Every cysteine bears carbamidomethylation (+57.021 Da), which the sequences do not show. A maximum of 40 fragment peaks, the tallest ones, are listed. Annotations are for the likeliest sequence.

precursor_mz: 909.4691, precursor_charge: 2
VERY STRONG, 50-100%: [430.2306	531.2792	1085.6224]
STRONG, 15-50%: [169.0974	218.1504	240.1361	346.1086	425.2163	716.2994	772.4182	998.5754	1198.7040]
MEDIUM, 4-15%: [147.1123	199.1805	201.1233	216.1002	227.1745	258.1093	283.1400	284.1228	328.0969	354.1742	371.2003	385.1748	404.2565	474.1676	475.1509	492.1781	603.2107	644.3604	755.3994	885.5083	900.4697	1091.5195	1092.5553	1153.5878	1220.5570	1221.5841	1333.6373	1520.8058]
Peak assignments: [(147.1123, "y1"), (199.1805, "internal-LI-CO"), (201.1233, "y2-NH3"), (216.1002, "b2"), (218.1504, "y2"), (227.1745, "internal-LI"), (258.1093, "internal-EQ"), (284.1228, "internal-PDA"), (346.1086, "b3-NH3"), (385.1748, "internal-TPDA"), (430.2306, "y4"), (474.1676, "b4-H2O"), (475.1509, "b4-NH3"), (492.1781, "b4"), (531.2792, "y5"), (603.2107, "b5-NH3"), (644.3604, "y6"), (716.2994, "b6-NH3"), (755.3994, "y7-NH3"), (772.4182, "y7"), (885.5083, "y8"), (900.4697, "prec-H2O++"), (998.5754, "y9"), (1085.6224, "y10"), (1198.7040, "y11")]
Call: QSM(ox)EQLSLIQITPDAK
Confidence: 99%
Alternatives: none
Modifications: oxidation on M3 | Theoretical neutral mass: 1816.9241 Da | Neutral mass: 1816.924 Da

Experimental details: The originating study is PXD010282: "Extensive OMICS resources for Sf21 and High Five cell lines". Species listed for the study: Spodoptera frugiperda and Trichoplusia ni. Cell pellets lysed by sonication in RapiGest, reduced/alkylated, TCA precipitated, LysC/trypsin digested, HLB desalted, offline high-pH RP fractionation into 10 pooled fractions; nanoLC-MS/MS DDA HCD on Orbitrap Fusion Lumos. The sample: strain: High Five; material: cells; extract: tryptic peptides, high pH reversed-phase prefractionated; method: MaxQuant Andromeda peak list, HCD FTMS. Digest: trypsin. Peaks come from MaxQuant's processed lists, in which most multiply charged fragments are given as 1+.